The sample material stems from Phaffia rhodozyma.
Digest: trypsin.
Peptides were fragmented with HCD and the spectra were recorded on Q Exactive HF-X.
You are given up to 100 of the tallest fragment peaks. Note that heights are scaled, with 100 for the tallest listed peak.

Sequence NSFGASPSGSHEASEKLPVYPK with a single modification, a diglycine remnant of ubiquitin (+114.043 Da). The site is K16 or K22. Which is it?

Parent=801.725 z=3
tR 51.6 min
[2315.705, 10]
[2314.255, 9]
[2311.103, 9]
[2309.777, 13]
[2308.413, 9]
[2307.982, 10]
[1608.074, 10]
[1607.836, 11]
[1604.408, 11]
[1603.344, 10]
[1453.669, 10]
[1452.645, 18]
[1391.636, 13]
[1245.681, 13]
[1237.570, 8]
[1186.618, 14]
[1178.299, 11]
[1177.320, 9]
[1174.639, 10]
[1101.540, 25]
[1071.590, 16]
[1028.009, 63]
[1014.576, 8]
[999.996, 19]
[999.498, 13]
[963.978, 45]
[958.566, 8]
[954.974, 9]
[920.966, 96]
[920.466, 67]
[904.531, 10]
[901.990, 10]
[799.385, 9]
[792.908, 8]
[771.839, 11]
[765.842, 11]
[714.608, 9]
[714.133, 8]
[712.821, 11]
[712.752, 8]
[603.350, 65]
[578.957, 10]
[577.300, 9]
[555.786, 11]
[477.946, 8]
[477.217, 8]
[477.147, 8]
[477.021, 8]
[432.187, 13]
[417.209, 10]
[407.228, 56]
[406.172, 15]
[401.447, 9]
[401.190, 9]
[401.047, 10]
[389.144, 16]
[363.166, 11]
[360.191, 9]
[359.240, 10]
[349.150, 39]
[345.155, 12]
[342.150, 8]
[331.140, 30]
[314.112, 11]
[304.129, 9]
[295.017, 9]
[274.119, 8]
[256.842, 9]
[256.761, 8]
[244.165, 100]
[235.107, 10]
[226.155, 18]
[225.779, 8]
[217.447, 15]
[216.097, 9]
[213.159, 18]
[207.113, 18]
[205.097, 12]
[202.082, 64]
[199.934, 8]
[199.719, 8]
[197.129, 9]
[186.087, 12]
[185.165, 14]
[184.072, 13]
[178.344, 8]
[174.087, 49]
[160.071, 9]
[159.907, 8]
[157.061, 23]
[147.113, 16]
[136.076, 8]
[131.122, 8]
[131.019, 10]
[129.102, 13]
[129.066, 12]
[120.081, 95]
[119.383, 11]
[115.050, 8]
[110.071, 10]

K16 fits y1 at 147.113, y2 at 244.165 and y5 at 603.350; the alternative, K22, fails to. The modification lies on K16, hence NSFGASPSGSHEASEK[+114.0429]LPVYPK.

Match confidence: secure, 99%
Ion assignments:
* 110.071 = immonium H
* 120.081 = immonium F
* 129.066 = GA internal
* 129.102 = y1-H2O
* 136.076 = immonium Y
* 147.113 = y1
* 174.087 = a2
* 184.072 = b2-H2O
* 197.129 = PV internal
* 202.082 = b2
* 205.097 = FG internal
* 207.113 = SF-CO internal
* 216.097 = GAS internal
* 226.155 = y2-H2O
* 235.107 = SF internal
* 244.165 = y2
* 331.140 = b3-H2O
* 349.150 = b3
* 360.191 = PVY internal
* 363.166 = SFGA internal
* 389.144 = b4-NH3
* 406.172 = b4
* 407.228 = y3
* 603.350 = y5
* 920.466 = y16^2
* 920.966 = y16^2 isotope
* 954.974 = y17-H2O^2
* 958.566 = y7
* 963.978 = y17^2
* 999.498 = y18^2
* 999.996 = y18^2 isotope
* 1028.009 = y19^2
* 1101.540 = y20^2
* 1174.639 = y9
* 1245.681 = y10